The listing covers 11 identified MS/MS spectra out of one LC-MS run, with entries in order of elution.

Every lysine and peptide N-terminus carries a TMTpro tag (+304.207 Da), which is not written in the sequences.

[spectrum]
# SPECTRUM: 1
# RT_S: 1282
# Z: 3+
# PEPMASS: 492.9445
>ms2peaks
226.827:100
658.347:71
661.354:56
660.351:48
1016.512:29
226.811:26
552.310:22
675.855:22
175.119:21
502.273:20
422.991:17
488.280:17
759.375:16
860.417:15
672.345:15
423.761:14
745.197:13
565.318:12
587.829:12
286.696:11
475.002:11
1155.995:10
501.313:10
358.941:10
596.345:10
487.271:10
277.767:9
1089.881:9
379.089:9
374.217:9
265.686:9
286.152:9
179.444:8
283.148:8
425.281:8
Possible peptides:
#1 RGVTQEQAQR - confident, 99%
Modified residues: only the fixed ones; Formula: C54[13C]7H106N20[15N]2O20; Share of listed intensity explained: 29%; Bonds covered: 8 of 9; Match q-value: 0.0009; Residues the ladder does not order: G2-V3
Interpreted peaks: 1016.512 [y9+] | 552.310 [b7++] | 175.119 [y1+] | 502.273 [y4+] | 488.280 [b6++] | 759.375 [y6+] | 860.417 [y7+] | 423.761 [b5++] | 587.829 [b8++] | 501.313 [b2-NH3+] | 487.271 [precursor-NH3+++] | 374.217 [y3+] | 286.152 [y2-NH3+]

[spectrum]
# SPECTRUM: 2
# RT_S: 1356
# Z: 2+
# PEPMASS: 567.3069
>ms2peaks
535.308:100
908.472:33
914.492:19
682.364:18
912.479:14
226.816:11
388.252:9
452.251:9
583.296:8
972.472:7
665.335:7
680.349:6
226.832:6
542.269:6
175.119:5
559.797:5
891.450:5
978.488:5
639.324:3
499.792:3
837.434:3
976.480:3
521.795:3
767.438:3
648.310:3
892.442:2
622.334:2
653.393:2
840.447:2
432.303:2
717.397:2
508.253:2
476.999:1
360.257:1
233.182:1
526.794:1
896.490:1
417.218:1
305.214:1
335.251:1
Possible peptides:
#1 M[Oxidation]PPANQR - probable, 90%
Modified residues: oxidation on M1; Formula: C41[13C]7H81N13[15N]2O14S; Share of listed intensity explained: 47%; Bonds covered: 3 of 6; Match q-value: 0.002; Residues the ladder does not order: P2-A4, N5-Q6
Interpreted peaks: 535.308 [precursor-CH4SO++] | 682.364 [y6+] | 452.251 [b1+] | 665.335 [y6-NH3+] | 175.119 [y1+] | 767.438 [b5-CH4SO+] | 653.393 [b4-CH4SO+] | 717.397 [b4+] | 417.218 [y3+] | 305.214 [intact tag]

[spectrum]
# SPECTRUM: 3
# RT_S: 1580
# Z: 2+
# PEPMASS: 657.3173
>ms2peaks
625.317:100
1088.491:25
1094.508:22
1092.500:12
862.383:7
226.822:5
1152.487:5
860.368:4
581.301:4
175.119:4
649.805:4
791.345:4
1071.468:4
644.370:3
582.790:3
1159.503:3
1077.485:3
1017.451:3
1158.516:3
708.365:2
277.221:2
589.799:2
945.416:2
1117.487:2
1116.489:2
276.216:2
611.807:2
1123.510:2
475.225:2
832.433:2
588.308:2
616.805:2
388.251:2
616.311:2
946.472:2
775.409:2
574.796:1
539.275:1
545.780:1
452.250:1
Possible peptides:
#1 M[Oxidation]AGQMGNER - probable, 90%
Modified residues: oxidation on M1; Formula: C45[13C]7H89N15[15N]2O18S2; Share of listed intensity explained: 50%; Bonds covered: 5 of 8; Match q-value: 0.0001; Residues the ladder does not order: G3-Q4, G6-E8
Interpreted peaks: 625.317 [precursor-CH4SO++] | 862.383 [y8+] | 175.119 [y1+] | 791.345 [y7+] | 644.370 [b4-CH4SO+] | 708.365 [b4+] | 475.225 [y4+] | 832.433 [b6-CH4SO+] | 946.472 [b7-CH4SO+] | 775.409 [b5-CH4SO+] | 452.250 [b1+]

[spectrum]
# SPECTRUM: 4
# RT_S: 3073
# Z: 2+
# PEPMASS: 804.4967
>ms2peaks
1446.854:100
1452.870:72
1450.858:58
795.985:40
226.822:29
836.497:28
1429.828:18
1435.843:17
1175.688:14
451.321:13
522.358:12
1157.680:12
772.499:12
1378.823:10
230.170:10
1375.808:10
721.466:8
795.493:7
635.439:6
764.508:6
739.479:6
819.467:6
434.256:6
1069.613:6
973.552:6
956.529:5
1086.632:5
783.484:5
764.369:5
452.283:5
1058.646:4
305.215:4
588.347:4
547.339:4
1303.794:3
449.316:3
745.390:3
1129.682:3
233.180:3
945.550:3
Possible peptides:
#1 FIRDHIAK - confident, 99%
Modified residues: only the fixed ones; Formula: C62[13C]14H124N16[15N]4O17; Share of listed intensity explained: 32%; Bonds covered: 6 of 7; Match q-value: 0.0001; Residues the ladder does not order: I2-R3
Interpreted peaks: 795.985 [precursor-NH3++] | 836.497 [b4+] | 451.321 [y1+] | 522.358 [y2+] | 1157.680 [b7+] | 772.499 [y4+] | 721.466 [b3+] | 795.493 [precursor-H2O++] | 635.439 [y3+] | 819.467 [b4-NH3+] | 1069.613 [b6-NH3+] | 973.552 [b5+] | 956.529 [b5-NH3+] | 1086.632 [b6+] | 452.283 [b1+] | 1058.646 [a6+] | 305.215 [intact tag] | 1129.682 [a7+]

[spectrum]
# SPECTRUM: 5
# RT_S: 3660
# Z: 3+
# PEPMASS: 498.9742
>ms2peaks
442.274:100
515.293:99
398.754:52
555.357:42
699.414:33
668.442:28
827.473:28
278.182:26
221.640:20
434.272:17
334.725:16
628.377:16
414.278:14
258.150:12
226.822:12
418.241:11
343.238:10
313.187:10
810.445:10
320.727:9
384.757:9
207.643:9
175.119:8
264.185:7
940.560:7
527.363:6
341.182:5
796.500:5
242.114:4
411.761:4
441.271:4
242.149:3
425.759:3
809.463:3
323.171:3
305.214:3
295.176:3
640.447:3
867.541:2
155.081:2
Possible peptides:
#1 HLLQALPGSVR - confident, 99%
Modified residues: only the fixed ones; Formula: C61[13C]7H116N18[15N]2O17; Share of listed intensity explained: 89%; Bonds covered: 8 of 10; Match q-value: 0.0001; Residues the ladder does not order: G8-V10
Interpreted peaks: 442.274 [b1+] | 515.293 [y5+] | 398.754 [b4++] | 555.357 [b2+] | 699.414 [y7+] | 668.442 [b3+] | 827.473 [y8+] | 278.182 [b2++] | 221.640 [b1++] | 434.272 [b5++] | 334.725 [b3++] | 628.377 [y6+] | 414.278 [a1+] | 258.150 [y5++] | 418.241 [y4+] | 313.187 [internal LQA] | 810.445 [y8-NH3+] | 175.119 [y1+] | 940.560 [y9+] | 527.363 [a2+] | 341.182 [internal PGSV] | 796.500 [b4+] | 242.114 [internal PGS] | 242.149 [internal LQ] | 425.759 [b5-NH3++] | 809.463 [y8-H2O+] | 305.214 [intact tag] | 640.447 [a3+] | 867.541 [b5+] | 155.081 [internal PG]

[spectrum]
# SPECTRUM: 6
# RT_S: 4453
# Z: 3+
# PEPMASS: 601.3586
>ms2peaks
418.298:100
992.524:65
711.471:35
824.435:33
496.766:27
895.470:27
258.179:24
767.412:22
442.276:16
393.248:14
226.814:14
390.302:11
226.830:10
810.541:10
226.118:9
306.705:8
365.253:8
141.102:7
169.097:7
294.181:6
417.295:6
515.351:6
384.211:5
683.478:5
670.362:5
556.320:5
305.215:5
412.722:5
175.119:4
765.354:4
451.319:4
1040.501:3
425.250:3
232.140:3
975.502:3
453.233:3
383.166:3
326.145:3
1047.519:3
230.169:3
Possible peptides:
#1 LPPVVPAGPNNPLGR - confident, 99%
Modified residues: only the fixed ones; Formula: C76[13C]7H137N21[15N]2O21; Share of listed intensity explained: 83%; Bonds covered: 12 of 14; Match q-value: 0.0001; Residues the ladder does not order: P3-V4, P12-L13
Interpreted peaks: 418.298 [b1+] | 992.524 [y10+] | 711.471 [b4+] | 824.435 [y8+] | 496.766 [y10++] | 895.470 [y9+] | 767.412 [y7+] | 442.276 [y4+] | 393.248 [internal PPVV] | 390.302 [a1+] | 810.541 [b5+] | 226.118 [internal PAG] | 141.102 [internal PA-CO] | 169.097 [internal PA] | 294.181 [internal PPV] | 515.351 [b2+] | 384.211 [y7++] | 683.478 [a4+] | 670.362 [y6+] | 556.320 [y5+] | 305.215 [intact tag] | 412.722 [y8++] | 175.119 [y1+] | 425.250 [y4-NH3+] | 232.140 [y2+] | 975.502 [y10-NH3+] | 383.166 [internal GPNN] | 326.145 [internal PNN]

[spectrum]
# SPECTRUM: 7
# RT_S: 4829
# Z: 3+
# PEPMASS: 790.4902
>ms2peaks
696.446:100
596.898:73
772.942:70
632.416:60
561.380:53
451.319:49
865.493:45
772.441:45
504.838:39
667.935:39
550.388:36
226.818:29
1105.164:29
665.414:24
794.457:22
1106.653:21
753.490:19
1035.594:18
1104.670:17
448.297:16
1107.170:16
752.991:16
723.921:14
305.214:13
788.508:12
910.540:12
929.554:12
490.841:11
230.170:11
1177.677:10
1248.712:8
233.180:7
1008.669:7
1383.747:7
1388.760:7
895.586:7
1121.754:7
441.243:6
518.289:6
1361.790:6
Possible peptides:
#1 SKAILAAAGIAEDVK - confident, 99%
Modified residues: only the fixed ones; Formula: C88[13C]21H188N20[15N]6O30; Share of listed intensity explained: 69%; Bonds covered: 12 of 14; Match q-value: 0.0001; Residues the ladder does not order: S1-A3
Interpreted peaks: 696.446 [b9++] | 596.898 [b6++] | 632.416 [b7++] | 561.380 [b5++] | 451.319 [y1+] | 865.493 [y5+] | 504.838 [b4++] | 667.935 [b8++] | 550.388 [y2+] | 665.414 [y3+] | 794.457 [y4+] | 753.490 [b10++ 13C] | 1035.594 [y7+] | 448.297 [b3++] | 752.991 [b10++] | 305.214 [intact tag] | 788.508 [b11++] | 910.540 [b13++] | 1177.677 [y9+] | 1248.712 [y10+] | 1008.669 [b4+] | 895.586 [b3+] | 1121.754 [b5+] | 1361.790 [y11+]

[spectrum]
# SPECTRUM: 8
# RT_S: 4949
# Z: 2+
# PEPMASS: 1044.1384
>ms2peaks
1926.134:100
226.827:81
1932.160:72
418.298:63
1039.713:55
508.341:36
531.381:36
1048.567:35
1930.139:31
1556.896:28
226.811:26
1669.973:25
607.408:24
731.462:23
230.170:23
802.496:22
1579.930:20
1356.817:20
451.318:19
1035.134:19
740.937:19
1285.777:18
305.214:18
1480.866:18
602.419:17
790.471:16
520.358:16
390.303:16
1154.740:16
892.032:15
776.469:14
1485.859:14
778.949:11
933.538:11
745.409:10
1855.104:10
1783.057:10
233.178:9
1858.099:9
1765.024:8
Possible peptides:
#1 LIAEAMDKVGK - confident, 99%
Modified residues: only the fixed ones; Formula: C75[13C]21H166N16[15N]6O25S; Share of listed intensity explained: 58%; Bonds covered: 10 of 10; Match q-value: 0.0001; Residues the ladder does not order: none
Interpreted peaks: 418.298 [b1+] | 1039.713 [y4+] | 508.341 [y2+] | 531.381 [b2+] | 1048.567 [b7+] | 1556.896 [y9+] | 1669.973 [y10+] | 607.408 [y3+] | 731.462 [b4+] | 802.496 [b5+] | 1579.930 [b9+] | 1356.817 [y7+] | 451.318 [y1+] | 1035.134 [precursor-H2O++] | 740.937 [b8++] | 1285.777 [y6+] | 305.214 [intact tag] | 1480.866 [b8+] | 602.419 [b3+] | 790.471 [b9++] | 390.303 [a1+] | 1154.740 [y5+] | 1485.859 [y8+] | 778.949 [y9++] | 933.538 [b6+]

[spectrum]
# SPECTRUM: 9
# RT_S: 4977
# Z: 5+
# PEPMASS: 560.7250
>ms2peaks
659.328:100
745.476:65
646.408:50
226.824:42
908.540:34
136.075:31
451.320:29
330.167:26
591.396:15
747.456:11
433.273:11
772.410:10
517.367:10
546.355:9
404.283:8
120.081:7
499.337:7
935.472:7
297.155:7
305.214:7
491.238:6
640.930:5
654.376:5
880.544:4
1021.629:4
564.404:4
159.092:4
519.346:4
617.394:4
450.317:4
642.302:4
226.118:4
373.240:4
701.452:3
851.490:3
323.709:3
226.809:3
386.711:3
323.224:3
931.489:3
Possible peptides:
#1 QLAEDPFNNWVALNKK - probable, 90%
Modified residues: only the fixed ones; Formula: C110[13C]21H206N26[15N]6O34; Share of listed intensity explained: 17%; Bonds covered: 7 of 15; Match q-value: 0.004; Residues the ladder does not order: E4-W10, A12-L13, N14-K15
Interpreted peaks: 451.320 [y1+] | 591.396 [y5++] | 433.273 [b1+] | 546.355 [b2+] | 120.081 [imm F] | 499.337 [y3++] | 305.214 [intact tag] | 640.930 [y6++] | 159.092 [imm W] | 617.394 [b3+]
Another precursor seems to contribute: VLEVYLPAQMGR, charge 3, m/z 560.65; its peaks: 491.238 [y4+] | 517.367 [b2+] | 646.408 [b3+] | 659.328 [y6+] | 745.476 [b4+] | 772.410 [y7+] | 908.540 [b5+] | 935.472 [y8+] | 1021.629 [b6+]

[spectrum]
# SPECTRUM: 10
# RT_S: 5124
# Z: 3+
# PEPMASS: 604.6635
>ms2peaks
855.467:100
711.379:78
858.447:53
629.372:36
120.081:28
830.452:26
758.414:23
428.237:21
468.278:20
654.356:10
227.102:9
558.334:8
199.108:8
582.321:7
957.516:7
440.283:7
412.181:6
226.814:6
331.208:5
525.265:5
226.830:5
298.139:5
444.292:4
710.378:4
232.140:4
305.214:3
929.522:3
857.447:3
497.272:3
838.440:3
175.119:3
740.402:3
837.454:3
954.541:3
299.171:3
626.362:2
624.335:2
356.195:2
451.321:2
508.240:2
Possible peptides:
#1 YWGFVPEANLVGR - confident, 99%
Modified residues: only the fixed ones; Formula: C80[13C]7H127N19[15N]2O21; Share of listed intensity explained: 94%; Bonds covered: 12 of 12; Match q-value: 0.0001; Residues the ladder does not order: none
Interpreted peaks: 855.467 [y8+] | 711.379 [b3+] | 858.447 [b4+] | 629.372 [y6+] | 120.081 [imm F] | 830.452 [a4+] | 758.414 [y7+] | 428.237 [y8++] | 468.278 [b1+] | 654.356 [b2+] | 227.102 [internal PE] | 558.334 [y5+] | 199.108 [internal PE-CO] | 957.516 [b5+] | 440.283 [a1+] | 412.181 [internal PEAN] | 331.208 [y3+] | 525.265 [internal PEANL] | 298.139 [internal PEA] | 444.292 [y4+] | 232.140 [y2+] | 305.214 [intact tag] | 929.522 [a5+] | 838.440 [y8-NH3+] | 175.119 [y1+] | 740.402 [y7-H2O+] | 837.454 [y8-H2O+] | 954.541 [y9+] | 299.171 [internal ANL] | 626.362 [a2+] | 624.335 [internal PEANLV]

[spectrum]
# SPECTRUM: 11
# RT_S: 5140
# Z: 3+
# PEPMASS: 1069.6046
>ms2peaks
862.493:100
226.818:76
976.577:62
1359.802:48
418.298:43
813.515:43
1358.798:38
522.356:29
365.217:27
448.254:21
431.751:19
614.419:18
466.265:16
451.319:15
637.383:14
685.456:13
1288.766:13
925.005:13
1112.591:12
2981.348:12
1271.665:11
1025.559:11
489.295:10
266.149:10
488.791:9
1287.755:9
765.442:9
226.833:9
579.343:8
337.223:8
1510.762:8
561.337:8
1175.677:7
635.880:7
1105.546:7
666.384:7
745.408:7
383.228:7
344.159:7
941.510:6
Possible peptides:
#1 LPVAQYPTIAPPAVTISASYPGADAK - confident, 99%
Modified residues: only the fixed ones; Formula: C136[13C]14H238N30[15N]4O42; Share of listed intensity explained: 71%; Bonds covered: 14 of 25; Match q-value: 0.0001; Residues the ladder does not order: P2-V3, P7-I9, P11-A18, G22-A23
Interpreted peaks: 862.493 [y6+] | 976.577 [b6+] | 1359.802 [b10+ 13C] | 418.298 [b1+] | 813.515 [b5+] | 1358.798 [b10+] | 522.356 [y2+] | 365.217 [internal PPAV] | 431.751 [y6++] | 614.419 [b3+] | 466.265 [internal PPAVT] | 451.319 [y1+] | 637.383 [y3+] | 685.456 [b4+] | 1288.766 [b9+ 13C] | 925.005 [y16++] | 1112.591 [y8+] | 1025.559 [y7+] | 266.149 [internal APP] | 1287.755 [b9+] | 765.442 [y5+] | 383.228 [y5++]

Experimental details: The digest was prepared with trypsin. The peptides were measured on Orbitrap Fusion Lumos.